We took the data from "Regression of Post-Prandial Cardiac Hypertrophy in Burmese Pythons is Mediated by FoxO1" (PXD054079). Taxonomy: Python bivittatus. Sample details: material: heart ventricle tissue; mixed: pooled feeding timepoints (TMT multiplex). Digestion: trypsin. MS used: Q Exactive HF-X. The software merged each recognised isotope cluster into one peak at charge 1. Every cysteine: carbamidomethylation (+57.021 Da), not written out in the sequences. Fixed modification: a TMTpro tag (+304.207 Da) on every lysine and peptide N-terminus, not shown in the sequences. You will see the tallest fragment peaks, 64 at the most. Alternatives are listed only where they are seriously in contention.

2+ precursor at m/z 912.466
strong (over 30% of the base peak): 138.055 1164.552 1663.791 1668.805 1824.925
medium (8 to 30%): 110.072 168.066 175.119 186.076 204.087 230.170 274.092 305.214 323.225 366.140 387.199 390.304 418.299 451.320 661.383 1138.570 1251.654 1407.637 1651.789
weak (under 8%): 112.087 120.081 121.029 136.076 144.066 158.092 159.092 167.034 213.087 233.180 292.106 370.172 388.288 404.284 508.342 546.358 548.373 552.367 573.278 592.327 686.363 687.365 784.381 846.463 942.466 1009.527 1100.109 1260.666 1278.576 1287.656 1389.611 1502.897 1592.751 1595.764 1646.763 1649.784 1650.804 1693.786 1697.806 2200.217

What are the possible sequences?
IQDGQYEIWPDR, probability 0.99

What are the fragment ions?
175.119 y1; 418.299 b1; 305.214 tag ion; 1138.570 b7; 661.383 b3; 387.199 y3; 1251.654 b8; 390.304 a1; 846.463 b5; 1278.576 y10; 370.172 y3-NH3; 573.278 y4; 136.076 Imm-Y; 1009.527 b6; 159.092 Imm-W; 546.358 b2; 1389.611 y11-NH3; 686.363 y5; 112.087 Imm-R-NH3; 158.092 y1-NH3